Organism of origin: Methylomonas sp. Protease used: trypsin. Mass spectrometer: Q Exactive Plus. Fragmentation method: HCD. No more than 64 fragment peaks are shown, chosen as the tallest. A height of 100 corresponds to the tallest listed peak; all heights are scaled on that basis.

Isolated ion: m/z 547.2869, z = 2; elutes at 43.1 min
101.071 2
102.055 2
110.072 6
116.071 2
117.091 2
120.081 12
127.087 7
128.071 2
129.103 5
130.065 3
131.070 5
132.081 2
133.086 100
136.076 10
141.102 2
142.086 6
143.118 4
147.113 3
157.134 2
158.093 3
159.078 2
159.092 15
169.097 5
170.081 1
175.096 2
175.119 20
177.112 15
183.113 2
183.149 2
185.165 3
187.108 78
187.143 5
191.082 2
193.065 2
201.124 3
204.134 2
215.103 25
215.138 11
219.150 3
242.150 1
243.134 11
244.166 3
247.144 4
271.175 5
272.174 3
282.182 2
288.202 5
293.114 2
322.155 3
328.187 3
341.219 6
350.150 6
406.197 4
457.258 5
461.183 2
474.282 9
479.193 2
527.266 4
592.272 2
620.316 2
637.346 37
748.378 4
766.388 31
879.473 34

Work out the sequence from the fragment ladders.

At charge 2+, a precursor m/z of 547.2869 gives a neutral mass of 1092.559 Da.

From a start of water plus a proton (19.018), the y ions read from the C-terminal end:
y1 175.119: +156.101 = R
y2 288.202: +113.083 = L/I
y3 474.282: +186.080 = W
y4 637.346: +163.064 = Y
y5 766.388: +129.042 = E
y6 879.473: +113.085 = L/I
Spacing between the final y ion and MH+: 214.09 = a mass that would fit D + V

b series, read from the N-terminus, beginning at a proton (1.007):
b2 215.103: +214.096 = a mass that would fit D + V
b3 328.187: +113.084 = L/I

These singly charged ions give only part of the sequence: (214.096 Da)LEYWLR. Leu and Ile weigh the same, so both are written L.

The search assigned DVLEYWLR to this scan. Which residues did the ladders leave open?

Gap 214.096 -> DV (214.095)
Peptide mass: 1092.560 Da (calculated).

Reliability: confident, 99%
What each peak is: [(175.119, "y1"), (288.202, "y2"), (474.282, "y3"), (637.346, "y4"), (766.388, "y5"), (879.473, "y6"), (215.103, "b2"), (328.187, "b3"), (158.093, "y1-NH3"), (271.175, "y2-NH3"), (457.258, "y3-NH3"), (620.316, "y4-NH3"), (748.378, "y5-H2O"), (187.108, "a2"), (215.138, "internal-LE-CO"), (243.134, "internal-LE"), (293.114, "internal-EY"), (322.155, "internal-YW-CO"), (350.150, "internal-YW"), (406.197, "internal-LEY"), (461.183, "internal-EYW-H2O"), (479.193, "internal-EYW"), (102.055, "Imm-E"), (136.076, "Imm-Y"), (159.092, "Imm-W")]